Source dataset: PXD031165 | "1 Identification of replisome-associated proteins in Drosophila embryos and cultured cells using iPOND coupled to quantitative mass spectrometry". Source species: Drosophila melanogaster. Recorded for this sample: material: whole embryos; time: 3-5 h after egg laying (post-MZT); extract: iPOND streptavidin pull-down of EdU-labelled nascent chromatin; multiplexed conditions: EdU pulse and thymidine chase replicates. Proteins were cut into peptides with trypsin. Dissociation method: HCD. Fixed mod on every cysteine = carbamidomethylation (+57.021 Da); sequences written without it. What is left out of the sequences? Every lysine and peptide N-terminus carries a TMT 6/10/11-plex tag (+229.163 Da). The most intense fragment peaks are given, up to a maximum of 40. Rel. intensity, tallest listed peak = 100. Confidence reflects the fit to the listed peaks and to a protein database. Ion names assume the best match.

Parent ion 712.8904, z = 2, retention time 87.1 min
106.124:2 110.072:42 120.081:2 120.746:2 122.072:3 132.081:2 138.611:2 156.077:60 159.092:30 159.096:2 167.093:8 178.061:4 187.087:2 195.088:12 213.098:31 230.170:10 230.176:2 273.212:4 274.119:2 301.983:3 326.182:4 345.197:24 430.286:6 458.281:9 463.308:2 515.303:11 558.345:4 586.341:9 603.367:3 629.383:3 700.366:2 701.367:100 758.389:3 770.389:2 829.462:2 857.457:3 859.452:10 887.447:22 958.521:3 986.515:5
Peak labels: y1 +H = 156.08, y2 +G = 213.10, y3 +L = 326.18, b1 +D = 345.20, b2 +I = 458.28, b3 +G = 515.30, b4 +A = 586.34, b5 +D = 701.37, b6 +W = 887.45, b7 +V = 986.52, y2-H2O = 195.09, a2 = 430.29, a4 = 558.35, a6 = 859.45, a7 = 958.52, immonium H = 110.07, immonium W = 159.09, whole tag = 230.17
Rank 1: DIGADWVILGH (99%)
Elemental formula: C63[13C]4H102N15[15N]O18 | Calculated monoisotopic mass: 1423.7663 Da | Precursor mass error: -0.0 ppm | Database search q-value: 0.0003 | Residues whose order the peaks leave open: none